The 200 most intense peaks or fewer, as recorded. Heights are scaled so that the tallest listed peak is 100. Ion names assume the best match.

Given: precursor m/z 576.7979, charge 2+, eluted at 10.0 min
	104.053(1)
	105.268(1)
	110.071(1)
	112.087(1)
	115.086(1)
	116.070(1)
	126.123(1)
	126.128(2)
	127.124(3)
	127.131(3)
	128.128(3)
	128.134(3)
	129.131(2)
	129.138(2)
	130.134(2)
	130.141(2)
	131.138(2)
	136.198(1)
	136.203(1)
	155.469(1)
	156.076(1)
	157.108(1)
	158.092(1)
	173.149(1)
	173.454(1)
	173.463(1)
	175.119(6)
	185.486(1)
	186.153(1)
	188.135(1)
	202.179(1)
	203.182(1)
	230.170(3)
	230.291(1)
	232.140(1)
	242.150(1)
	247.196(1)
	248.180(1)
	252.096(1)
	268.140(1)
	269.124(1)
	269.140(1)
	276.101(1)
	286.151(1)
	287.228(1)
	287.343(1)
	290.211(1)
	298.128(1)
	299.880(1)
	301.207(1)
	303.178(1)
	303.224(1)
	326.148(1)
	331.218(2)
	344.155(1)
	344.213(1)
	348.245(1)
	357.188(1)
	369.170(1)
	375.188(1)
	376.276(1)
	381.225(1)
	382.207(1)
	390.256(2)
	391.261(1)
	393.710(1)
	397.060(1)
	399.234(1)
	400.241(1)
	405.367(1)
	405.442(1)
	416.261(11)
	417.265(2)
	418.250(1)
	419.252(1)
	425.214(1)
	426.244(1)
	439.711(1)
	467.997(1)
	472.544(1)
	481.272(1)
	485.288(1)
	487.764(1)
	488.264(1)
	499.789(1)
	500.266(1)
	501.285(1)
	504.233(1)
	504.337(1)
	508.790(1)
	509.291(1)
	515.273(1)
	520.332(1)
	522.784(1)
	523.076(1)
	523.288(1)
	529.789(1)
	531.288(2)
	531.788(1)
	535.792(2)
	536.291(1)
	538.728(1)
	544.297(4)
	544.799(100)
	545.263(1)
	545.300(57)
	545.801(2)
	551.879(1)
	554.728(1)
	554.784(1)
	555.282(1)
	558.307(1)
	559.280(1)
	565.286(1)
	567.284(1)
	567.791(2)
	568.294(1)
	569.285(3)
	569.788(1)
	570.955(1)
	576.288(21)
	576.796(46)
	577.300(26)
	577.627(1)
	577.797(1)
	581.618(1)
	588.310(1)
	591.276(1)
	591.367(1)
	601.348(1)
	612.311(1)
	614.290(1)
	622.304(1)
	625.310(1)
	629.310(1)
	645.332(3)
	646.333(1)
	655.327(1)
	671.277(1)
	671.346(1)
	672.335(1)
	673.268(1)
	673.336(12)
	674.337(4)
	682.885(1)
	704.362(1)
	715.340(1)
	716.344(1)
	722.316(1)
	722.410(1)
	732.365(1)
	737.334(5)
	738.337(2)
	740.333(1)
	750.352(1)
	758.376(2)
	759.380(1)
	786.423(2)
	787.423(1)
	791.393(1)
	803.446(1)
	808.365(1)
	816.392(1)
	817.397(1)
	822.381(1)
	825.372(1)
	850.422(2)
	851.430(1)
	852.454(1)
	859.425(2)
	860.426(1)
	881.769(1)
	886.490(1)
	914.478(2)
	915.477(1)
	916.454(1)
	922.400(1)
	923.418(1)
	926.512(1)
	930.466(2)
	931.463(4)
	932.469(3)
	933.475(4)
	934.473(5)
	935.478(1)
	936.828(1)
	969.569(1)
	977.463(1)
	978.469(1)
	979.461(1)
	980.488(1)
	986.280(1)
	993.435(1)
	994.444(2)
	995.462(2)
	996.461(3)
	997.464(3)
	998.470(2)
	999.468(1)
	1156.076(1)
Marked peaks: y1 175.119, y2 303.178, y3 416.261, y4 531.288, y5 588.310, y7 822.381, b1 331.218, b2 418.250, b3 565.286, b4 622.304, b5 737.334, b6 850.422, y1-H2O 157.108, y1-NH3 158.092, y2-NH3 286.151, y3-NH3 399.234, y6-CH4SO 671.346, y7-CH4SO 758.376, b3-CH4SO 501.285, b4-CH4SO 558.307, b5-CH4SO 673.336, b6-CH4SO 786.423, b7-CH4SO 914.478, a1 303.224, a2 390.256, precursor-CH4SO²⁺ 544.799, precursor-H2O²⁺ 567.791, precursor²⁺ 576.796, immonium M 104.053, immonium R-NH3 112.087, cleaved tag 230.170, reporter ion 126.123, reporter ion 126.128, reporter ion 127.124, reporter ion 127.131, reporter ion 128.128, reporter ion 128.134, reporter ion 129.131, reporter ion 129.138, reporter ion 130.134, reporter ion 130.141, reporter ion 131.138, a2 isotope 391.261, y3 isotope 417.265, b2 isotope 419.252, precursor-CH4SO²⁺ isotope 545.300, precursor-CH4SO²⁺ 2nd isotope 545.801, precursor-H2O²⁺ isotope 568.294, precursor²⁺ isotope 577.300, precursor²⁺ 2nd isotope 577.797, b5-CH4SO isotope 674.337, b5 isotope 738.337, y7-CH4SO isotope 759.380, b6-CH4SO isotope 787.423, b6 isotope 851.430, b7-CH4SO isotope 915.477
Best hit: [+229.1629]-TSM[+15.9949]GDLQR, high
PTMs: a TMT 6/10/11-plex tag on the N-terminus and oxidation on M3 | Calculated mass: 1151.5808 Da | Error: +0.4 ppm | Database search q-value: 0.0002 | Source protein: Golgi-associated RAB2 interactor protein 3 (GARIN3, Q8TC56) | Position in protein: 23-30 | Species: Homo sapiens | Neutral mass: 1151.581 Da | Order taken from the database: none
Probable co-eluting peptide: [+229.1629]-NSC[+57.0215]ISGER, 2+, precursor 576.29. Ions: b3 591.276, b4 704.362, b5 791.393, y7 808.365

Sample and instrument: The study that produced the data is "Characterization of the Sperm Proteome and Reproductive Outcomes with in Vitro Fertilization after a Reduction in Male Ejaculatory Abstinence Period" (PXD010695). Source organism: Homo sapiens. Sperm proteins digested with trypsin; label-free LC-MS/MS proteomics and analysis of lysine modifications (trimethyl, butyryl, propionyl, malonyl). Conditions of this sample: material: sperm from semen; clinical group: normal. The digest was prepared with trypsin. Fragmentation by HCD; spectra measured on Orbitrap Fusion.